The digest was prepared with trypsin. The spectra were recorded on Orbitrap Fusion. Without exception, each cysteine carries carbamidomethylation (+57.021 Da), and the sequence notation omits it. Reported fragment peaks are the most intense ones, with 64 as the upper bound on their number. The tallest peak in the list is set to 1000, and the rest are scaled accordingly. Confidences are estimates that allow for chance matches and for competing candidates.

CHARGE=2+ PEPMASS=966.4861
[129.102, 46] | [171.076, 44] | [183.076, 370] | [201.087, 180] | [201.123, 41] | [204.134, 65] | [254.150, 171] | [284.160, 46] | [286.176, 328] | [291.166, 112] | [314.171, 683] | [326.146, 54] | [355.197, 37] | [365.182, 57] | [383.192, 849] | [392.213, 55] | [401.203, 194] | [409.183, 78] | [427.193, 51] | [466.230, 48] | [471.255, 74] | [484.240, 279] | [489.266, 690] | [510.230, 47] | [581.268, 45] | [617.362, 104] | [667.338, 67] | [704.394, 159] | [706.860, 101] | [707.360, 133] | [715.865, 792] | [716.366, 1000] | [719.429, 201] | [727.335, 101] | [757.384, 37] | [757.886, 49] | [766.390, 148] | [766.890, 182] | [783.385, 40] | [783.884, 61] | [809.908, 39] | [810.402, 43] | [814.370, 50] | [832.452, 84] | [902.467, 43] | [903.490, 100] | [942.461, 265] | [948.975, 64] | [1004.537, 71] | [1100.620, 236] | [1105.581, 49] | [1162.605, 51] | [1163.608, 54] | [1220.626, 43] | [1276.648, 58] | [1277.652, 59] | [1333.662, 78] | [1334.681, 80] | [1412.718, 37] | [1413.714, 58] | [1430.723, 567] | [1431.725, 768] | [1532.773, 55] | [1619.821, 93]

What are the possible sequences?
[Acetyl]-SALSTPGGGGTTAQSKPTSGK - high

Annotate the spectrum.
716.37 = y16²⁺ isotope | 383.19 = b4-H2O | 715.87 = y16²⁺ | 1431.73 = y16 isotope | 489.27 = y5 | 314.17 = b3 | 1430.72 = y16 | 183.08 = b2-H2O | 286.18 = a3 | 484.24 = b5-H2O | 401.20 = b4 | 766.89 = y17²⁺ isotope | 201.09 = b2 | 704.39 = y7 | 766.39 = y17²⁺ | 707.36 = y16-H2O²⁺ isotope | 291.17 = y3 | 617.36 = y6 | 706.86 = y16-H2O²⁺ | 903.49 = y9 | 832.45 = y8 | 1333.66 = y15 | 471.26 = y5-H2O | 1004.54 = y10 | 667.34 = y15²⁺ | 204.13 = y2 | 1277.65 = y14 isotope | 1413.71 = y16-H2O isotope | 1276.65 = y14 | 392.21 = y4 | 326.15 = int. PGGGG | 1163.61 = y12 isotope | 1162.61 = y12 | 427.19 = int. PGGGGT | 1105.58 = y11 | 757.89 = y17-H2O²⁺ isotope | 129.10 = y1-H2O | 201.12 = int. LS | 809.91 = y18²⁺ | 757.38 = y17-H2O²⁺ | 1412.72 = y16-H2O

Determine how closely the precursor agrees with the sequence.
With a calculated m/z of 966.4871, the error comes to -1.0 ppm.

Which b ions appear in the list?
b2, b3 and b4.

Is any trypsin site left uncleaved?
Count: 0.